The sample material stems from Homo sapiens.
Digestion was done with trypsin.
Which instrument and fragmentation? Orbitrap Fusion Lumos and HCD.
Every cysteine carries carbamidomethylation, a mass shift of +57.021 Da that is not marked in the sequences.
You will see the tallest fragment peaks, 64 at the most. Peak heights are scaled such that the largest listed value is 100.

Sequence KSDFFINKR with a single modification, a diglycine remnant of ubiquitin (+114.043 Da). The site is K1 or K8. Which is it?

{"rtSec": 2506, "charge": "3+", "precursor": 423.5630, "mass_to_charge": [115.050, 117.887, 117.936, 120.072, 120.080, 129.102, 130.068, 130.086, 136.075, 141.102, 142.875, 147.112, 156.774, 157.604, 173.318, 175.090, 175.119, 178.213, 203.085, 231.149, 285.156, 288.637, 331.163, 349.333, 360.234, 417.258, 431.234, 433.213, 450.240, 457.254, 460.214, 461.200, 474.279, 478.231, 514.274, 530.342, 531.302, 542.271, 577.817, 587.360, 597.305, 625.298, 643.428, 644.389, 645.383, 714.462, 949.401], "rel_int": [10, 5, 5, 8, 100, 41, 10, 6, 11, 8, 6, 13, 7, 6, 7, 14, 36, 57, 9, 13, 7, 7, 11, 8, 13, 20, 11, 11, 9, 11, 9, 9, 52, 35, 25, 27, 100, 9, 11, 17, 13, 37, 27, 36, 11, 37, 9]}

The modification is placed on K8, which gives KSDFFINK[+114.0429]R. Judged by y3 at 531.302, b5 at 625.298 and y4 at 644.389, the fit is to K8 and not to K1.

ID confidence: 99%
Peak assignments: immonium F 120.080, y1 175.119, b3 331.163, y2 417.258, b4-H2O 460.214, b4-NH3 461.200, b4 478.231, y3-NH3 514.274, y3 531.302, a5 597.305, b5 625.298, y4 644.389